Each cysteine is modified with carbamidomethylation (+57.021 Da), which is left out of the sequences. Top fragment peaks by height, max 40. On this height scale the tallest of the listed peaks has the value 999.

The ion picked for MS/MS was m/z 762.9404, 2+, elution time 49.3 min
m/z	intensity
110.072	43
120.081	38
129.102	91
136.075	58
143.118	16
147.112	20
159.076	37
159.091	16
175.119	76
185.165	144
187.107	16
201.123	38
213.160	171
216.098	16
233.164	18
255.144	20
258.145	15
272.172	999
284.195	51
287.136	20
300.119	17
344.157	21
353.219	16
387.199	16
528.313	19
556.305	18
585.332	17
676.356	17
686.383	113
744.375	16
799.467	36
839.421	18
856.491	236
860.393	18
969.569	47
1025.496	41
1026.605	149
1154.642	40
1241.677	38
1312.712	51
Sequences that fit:
  LVASQGIGITVVDPR	confident
Modified residues: none; Theoretical neutral mass: 1523.8671 Da; Precursor error: -0.6 ppm; Protein match: 1-deoxy-D-xylulose-5-phosphate synthase (dxs, Q0RNZ8); Residues: 587-601; Precursor neutral mass: 1523.866 Da; Residues the ladder does not order: L1-V2
Ions assigned: 272.172 y2 | 856.491 y8 | 213.160 b2 | 1026.605 y10 | 185.165 a2 | 686.383 y6 | 175.119 y1 | 1312.712 y13 | 284.195 b3 | 969.569 y9 | 1154.642 y11 | 1241.677 y12 | 201.123 int TV | 159.076 int AS | 799.467 y7 | 344.157 int ASQG | 287.136 int ASQ | 255.144 y2-NH3 | 528.313 a6 | 556.305 b6 | 585.332 y5 | 353.219 b4-H2O | 387.199 y3 | 216.098 int SQ | 258.145 int VAS

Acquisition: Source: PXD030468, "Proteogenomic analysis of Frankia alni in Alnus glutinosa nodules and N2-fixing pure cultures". Material from Frankia alni was analysed. Conditions of this sample: strain: ACN14a. Proteins were subjected to digestion with trypsin. Spectra from Q Exactive HF.